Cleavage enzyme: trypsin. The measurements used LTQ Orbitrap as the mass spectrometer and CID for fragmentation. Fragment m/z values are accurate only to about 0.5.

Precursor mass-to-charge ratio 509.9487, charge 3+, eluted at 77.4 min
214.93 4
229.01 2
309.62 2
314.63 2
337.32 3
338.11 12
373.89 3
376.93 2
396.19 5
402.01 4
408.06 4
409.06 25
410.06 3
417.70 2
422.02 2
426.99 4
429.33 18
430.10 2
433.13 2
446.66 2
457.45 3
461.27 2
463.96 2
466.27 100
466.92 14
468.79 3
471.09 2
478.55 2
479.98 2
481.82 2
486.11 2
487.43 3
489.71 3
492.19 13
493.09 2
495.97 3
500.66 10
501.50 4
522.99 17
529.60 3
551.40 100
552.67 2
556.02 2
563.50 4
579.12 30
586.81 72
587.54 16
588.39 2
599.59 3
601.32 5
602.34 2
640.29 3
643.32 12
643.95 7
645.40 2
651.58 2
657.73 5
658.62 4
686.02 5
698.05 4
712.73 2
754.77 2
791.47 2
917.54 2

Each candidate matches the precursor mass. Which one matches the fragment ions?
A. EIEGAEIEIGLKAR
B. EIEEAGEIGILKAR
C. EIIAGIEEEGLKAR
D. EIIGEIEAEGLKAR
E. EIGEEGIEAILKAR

C = EIIAGIEEEGLKAR. Matched b and y ions per candidate: 7 for A, 7 for B, 10 for C, 5 for D and 6 for E.

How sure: 99%
Assigned peaks:
551.40 y10(2+)
466.27 y8(2+)
586.81 y11(2+)
409.06 b4-H2O
429.33 y12(3+)
522.99 y9(2+)
643.32 y12(2+)
338.11 b3-H2O
410.06 b4-H2O+i
487.43 y4